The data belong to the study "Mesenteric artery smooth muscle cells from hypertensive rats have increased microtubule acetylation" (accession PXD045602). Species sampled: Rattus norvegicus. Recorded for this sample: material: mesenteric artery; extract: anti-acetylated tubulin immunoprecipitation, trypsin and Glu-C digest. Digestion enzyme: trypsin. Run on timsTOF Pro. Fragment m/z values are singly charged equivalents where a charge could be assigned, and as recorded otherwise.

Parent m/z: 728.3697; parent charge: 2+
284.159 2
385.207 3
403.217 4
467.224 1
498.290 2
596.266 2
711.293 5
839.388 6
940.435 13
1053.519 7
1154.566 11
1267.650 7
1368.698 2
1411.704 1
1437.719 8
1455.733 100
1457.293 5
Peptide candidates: {"STLTLTKDEYER": "near certain, 99%"}
Modified residues: none | Formula: C62H102N16O24 | Error: -0.3 ppm | Backbone bonds with an ion: 9 of 11 | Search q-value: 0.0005 | Precursor neutral mass: 1454.725 Da | Stretches of unproven order: Y10-R12
Ions assigned:
284.159 2 b3-H2O
385.207 3 b4-H2O
403.217 4 b4
467.224 1 y3
498.290 2 b5-H2O
596.266 2 y4
711.293 5 y5
839.388 6 y6
940.435 13 y7
1053.519 7 y8
1154.566 11 y9
1267.650 7 y10
1368.698 2 y11
1411.704 1 unassigned
1437.719 8 unassigned
1455.733 100 precursor
1457.293 5 unassigned